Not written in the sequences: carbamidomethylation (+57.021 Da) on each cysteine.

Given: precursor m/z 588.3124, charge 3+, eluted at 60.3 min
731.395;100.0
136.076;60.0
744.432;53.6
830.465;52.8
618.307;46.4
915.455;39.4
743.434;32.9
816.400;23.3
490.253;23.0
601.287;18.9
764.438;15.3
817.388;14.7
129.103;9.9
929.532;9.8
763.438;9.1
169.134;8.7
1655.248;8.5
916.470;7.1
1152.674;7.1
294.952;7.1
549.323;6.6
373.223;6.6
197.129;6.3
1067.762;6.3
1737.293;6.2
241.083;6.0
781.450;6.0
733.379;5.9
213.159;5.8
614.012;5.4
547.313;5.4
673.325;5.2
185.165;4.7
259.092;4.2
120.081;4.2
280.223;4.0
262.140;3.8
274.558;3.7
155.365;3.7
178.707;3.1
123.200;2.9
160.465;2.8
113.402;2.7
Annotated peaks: 262.14 = y2; 490.25 = y4; 618.31 = y5; 731.40 = y6; 830.47 = y7; 929.53 = y8; 259.09 = b2; 129.10 = y1-H2O; 601.29 = y5-NH3; 241.08 = b2-H2O; 915.46 = b8-H2O; 185.17 = int(VL-CO); 213.16 = int(VL); 120.08 = imm. F
First choice: EETKFAQVVLQDLDK
Posterior probability: 99%
Also possible: none in contention
Modified residues: none | Precursor mass error: +0.3 ppm | Intensity explained: 50% | Backbone bonds with an ion: 7 of 14 | Species: Homo sapiens | Order not fixed by the main ion series: T3-Q7, D12-L13, D14-K15

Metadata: Sample origin: Homo sapiens. The protease here was trypsin. Fragmentation | HCD.